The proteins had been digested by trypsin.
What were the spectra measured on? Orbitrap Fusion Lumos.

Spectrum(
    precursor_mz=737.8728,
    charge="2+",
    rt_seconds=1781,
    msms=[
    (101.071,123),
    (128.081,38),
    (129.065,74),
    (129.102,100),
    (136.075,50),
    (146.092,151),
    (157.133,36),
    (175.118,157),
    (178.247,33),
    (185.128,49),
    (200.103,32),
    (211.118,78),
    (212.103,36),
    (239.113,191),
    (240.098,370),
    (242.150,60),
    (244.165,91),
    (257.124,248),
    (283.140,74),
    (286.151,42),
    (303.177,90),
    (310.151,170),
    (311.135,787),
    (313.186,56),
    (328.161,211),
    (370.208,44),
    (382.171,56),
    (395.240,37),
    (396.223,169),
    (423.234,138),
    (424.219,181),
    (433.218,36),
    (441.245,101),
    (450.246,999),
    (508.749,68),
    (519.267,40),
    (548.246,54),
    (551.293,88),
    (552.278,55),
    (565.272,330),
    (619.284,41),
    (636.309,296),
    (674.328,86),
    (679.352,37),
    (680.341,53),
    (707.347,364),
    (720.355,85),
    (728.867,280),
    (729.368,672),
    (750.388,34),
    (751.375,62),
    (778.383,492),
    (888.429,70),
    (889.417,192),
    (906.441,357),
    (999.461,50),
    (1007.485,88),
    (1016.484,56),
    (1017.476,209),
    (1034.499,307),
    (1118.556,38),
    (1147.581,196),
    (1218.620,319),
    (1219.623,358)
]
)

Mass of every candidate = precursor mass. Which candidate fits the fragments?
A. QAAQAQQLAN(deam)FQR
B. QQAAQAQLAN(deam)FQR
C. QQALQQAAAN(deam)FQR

Option C. Matched b and y ions: 6 for A, 9 for B and 14 for C.

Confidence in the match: 99%
Fragment assignments: y1 175.118; y2 303.177; y3 450.246; y4 565.272; y5 636.309; y6 707.347; y7 778.383; y8 906.441; y9 1034.499; y10 1147.581; y11 1218.620; b2 257.124; b3 328.161; b4 441.245; y2-NH3 286.151; y3-NH3 433.218; y4-NH3 548.246; y5-NH3 619.284; y8-NH3 889.417; y9-NH3 1017.476; b2-H2O 239.113; b2-NH3 240.098; b3-H2O 310.151; b3-NH3 311.135; b4-H2O 423.234; b4-NH3 424.219; b5-H2O 551.293; b5-NH3 552.278; b6-H2O 679.352; b6-NH3 680.341; b7-H2O 750.388; b7-NH3 751.375; b10-H2O 1007.485; a1 101.071; precursor-H2O²⁺ 728.867; int AL-CO 157.133; int AL 185.128; int QA 200.103; int LQ 242.150; int QAL 313.186; int LQQ 370.208; y11 M+1 1219.623